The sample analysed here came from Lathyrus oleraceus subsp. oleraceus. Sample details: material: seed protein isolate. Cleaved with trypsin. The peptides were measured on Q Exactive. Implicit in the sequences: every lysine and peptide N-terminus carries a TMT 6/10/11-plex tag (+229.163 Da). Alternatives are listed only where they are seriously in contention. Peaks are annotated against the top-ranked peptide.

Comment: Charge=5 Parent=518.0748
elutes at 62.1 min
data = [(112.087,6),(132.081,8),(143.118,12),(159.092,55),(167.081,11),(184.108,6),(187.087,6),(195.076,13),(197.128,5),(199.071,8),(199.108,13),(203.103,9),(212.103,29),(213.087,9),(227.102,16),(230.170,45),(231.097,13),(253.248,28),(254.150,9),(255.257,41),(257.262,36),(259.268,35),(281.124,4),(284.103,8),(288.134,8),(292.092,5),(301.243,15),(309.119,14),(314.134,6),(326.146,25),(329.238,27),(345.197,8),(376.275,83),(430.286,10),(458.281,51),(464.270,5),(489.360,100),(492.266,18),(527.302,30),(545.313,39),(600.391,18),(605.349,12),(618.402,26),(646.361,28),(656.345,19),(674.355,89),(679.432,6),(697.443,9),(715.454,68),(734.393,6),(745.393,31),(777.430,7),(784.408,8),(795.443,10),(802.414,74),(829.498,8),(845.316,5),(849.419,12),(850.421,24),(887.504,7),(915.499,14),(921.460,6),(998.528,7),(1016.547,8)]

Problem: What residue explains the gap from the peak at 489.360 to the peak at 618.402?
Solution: The spacing of 129.042 matches glutamate (E), whose residue mass is 129.043.

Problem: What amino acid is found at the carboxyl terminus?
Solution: The residue is lysine (K).

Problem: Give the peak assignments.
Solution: {"376.275": "y1", "489.360": "y2", "618.402": "y3", "715.454": "y4", "829.498": "y5", "329.238": "b1", "458.281": "b2", "545.313": "b3", "674.355": "b4", "745.393": "b5", "802.414": "b6", "915.499": "b7", "1016.547": "b8", "600.391": "y3-H2O", "697.443": "y4-H2O", "527.302": "b3-H2O", "656.345": "b4-H2O", "784.408": "b6-H2O", "998.528": "b8-H2O", "301.243": "a1", "430.286": "a2", "646.361": "a4", "887.504": "a7", "184.108": "int. NP-CO", "199.108": "int. PE-CO", "203.103": "int. TE-CO", "212.103": "int. NP", "213.087": "int. TE-H2O", "227.102": "int. PE", "231.097": "int. TE", "288.134": "int. TW", "326.146": "int. NPN", "159.092": "immonium W", "230.170": "intact tag"}

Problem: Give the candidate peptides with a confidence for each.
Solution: VESEAGLTETWNPNNPELK, confident, 99%

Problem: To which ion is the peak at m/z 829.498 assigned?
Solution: mz=829.498; ion=y5; description=the last 5 residues (NPELK), charge 1+

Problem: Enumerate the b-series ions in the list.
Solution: b1, b2, b3, b4, b5, b6, b7 and b8.

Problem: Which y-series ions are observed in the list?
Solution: y1, y2, y3, y4 and y5.

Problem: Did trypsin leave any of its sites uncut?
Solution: The peptide contains none.